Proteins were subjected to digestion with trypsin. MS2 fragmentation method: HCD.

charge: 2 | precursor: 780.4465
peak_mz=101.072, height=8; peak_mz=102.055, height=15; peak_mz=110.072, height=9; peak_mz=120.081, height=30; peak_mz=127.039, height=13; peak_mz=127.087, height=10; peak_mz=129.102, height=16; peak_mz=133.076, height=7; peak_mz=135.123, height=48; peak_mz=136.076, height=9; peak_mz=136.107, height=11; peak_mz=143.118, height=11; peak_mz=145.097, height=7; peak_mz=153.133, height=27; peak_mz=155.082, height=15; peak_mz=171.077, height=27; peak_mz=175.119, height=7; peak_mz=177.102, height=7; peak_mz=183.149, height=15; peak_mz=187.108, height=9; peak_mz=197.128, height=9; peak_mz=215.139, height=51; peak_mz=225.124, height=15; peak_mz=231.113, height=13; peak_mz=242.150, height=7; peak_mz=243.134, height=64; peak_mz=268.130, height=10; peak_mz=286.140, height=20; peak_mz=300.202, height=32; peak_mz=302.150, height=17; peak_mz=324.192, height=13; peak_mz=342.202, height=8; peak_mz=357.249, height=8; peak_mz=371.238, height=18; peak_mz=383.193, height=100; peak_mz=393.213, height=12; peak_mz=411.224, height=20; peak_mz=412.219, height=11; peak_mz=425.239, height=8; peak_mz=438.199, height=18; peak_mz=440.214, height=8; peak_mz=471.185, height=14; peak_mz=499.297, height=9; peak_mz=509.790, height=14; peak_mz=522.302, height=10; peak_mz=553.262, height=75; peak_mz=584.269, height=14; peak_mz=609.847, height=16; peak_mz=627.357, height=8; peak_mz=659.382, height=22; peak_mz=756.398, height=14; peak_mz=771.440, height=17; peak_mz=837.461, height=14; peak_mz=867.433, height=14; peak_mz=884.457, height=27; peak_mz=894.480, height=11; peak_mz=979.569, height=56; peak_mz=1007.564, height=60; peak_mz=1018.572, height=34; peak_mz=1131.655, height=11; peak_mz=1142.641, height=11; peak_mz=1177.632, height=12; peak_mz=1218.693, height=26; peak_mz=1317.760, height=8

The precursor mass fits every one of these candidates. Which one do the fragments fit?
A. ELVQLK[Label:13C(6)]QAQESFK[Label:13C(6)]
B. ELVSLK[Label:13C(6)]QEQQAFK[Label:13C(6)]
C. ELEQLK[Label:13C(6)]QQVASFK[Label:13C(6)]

Candidate B: ELVSLK[Label:13C(6)]QEQQAFK[Label:13C(6)]. b and y ions matched in the spectrum: 8 for A, 16 for B and 5 for C.

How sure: firm
Fragment assignments: y1 (153.133), y2 (300.202), y3 (371.238), y4 (499.297), y5 (627.357), y6 (756.398), y7 (884.457), y8 (1018.572), y8²⁺ (509.790), y9 (1131.655), y10 (1218.693), y10²⁺ (609.847), y11 (1317.760), y11²⁺ (659.382), b2 (243.134), b3 (342.202), y1-H2O (135.123), y1-NH3 (136.107), y7-NH3 (867.433), b2-H2O (225.124), b3-H2O (324.192), b4-H2O (411.224), a1 (102.055), a2 (215.139), parent-H2O²⁺ (771.440), internal VS (187.108), immonium Q (101.072), immonium F (120.081)